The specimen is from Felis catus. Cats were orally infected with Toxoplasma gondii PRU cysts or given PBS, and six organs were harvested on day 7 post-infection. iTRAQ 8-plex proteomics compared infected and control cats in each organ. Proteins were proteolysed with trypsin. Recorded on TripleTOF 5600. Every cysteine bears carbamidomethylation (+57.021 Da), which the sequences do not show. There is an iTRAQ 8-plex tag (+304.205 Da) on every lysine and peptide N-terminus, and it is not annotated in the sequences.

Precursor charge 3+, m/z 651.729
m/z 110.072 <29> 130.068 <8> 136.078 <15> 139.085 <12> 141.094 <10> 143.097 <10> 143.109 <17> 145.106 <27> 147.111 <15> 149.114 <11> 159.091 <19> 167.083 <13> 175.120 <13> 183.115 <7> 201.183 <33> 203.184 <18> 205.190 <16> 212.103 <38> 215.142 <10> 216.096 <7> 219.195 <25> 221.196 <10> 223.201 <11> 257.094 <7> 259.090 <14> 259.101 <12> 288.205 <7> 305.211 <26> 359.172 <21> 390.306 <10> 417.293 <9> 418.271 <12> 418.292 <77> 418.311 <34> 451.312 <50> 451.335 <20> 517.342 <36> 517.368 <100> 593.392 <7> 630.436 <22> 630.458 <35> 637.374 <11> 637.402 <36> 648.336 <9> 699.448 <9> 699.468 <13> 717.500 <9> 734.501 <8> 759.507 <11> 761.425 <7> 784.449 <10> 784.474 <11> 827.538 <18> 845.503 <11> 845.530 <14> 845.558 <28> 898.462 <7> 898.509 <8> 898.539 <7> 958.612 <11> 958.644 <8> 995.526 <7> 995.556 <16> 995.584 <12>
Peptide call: LVLSQLPNFWK, probability 0.99
Modifications: only the fixed ones
Formula: C80[13C]14H149N21[15N]2O21
Bond coverage: 9 of 10
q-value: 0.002
Taxon: Felis catus
Measured neutral mass: 1952.165 Da
Residues whose order the peaks leave open: S4-Q5
Annotation: imm. W 159.091 | intact tag 305.211 | int(PNF) 359.172 | a1 390.306 | b1 418.292 | y1 451.312 | b2 517.368 | b3 630.458 | y2 637.402 | b4-H2O 699.468 | y3 784.474 | b5-H2O 827.538 | b5 845.530 | y4 898.509 | b6 958.612 | y5 995.556